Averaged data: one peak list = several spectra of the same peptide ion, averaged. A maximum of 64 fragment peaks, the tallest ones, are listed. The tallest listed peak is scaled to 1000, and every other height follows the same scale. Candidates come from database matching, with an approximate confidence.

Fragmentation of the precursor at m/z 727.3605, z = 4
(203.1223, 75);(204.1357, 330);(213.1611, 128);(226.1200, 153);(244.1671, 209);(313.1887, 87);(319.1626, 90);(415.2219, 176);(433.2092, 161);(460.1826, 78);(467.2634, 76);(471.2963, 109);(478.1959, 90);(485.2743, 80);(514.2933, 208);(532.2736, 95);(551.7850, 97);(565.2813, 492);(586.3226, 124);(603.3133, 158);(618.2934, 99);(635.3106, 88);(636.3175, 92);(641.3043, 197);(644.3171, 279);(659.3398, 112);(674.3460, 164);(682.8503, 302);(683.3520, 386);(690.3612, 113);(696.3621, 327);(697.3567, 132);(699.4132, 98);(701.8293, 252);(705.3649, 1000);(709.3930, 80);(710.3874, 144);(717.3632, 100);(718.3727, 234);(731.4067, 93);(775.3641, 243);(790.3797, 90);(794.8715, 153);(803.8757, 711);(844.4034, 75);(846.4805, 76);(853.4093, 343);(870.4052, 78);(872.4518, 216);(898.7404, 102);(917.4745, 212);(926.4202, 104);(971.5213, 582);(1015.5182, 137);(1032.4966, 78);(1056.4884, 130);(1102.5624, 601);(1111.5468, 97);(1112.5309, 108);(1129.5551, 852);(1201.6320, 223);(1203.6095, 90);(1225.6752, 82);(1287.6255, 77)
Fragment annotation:
m/z 204.14: y2
m/z 319.16: y3
m/z 433.21: y4
m/z 532.27: y5
m/z 603.31: y6
m/z 731.41: y7
m/z 917.47: y9
m/z 1032.50: y10
m/z 1129.56: y11
m/z 565.28: y11(2+)
m/z 1287.63: y13
m/z 644.32: y13(2+)
m/z 701.83: y14(2+)
m/z 775.36: y15(2+)
m/z 803.88: y16(2+)
m/z 853.41: y17(2+)
m/z 313.19: b3
m/z 485.27: b5
m/z 872.45: b9
m/z 971.52: b10
m/z 1102.56: b11
m/z 551.79: b11(2+)
m/z 1201.63: b12
m/z 1111.55: y11-H2O
m/z 1112.53: y11-NH3
m/z 635.31: y13-H2O(2+)
m/z 794.87: y16-H2O(2+)
m/z 844.40: y17-H2O(2+)
m/z 467.26: b5-H2O
Suggested sequence: ALQTAGKSDVMVVGFDGTPDGEKAVNDGK [99%]
Mods: none
Formula: C123H200N34O45S

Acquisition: This sample is of Escherichia coli origin. Precursor fragmentation: HCD.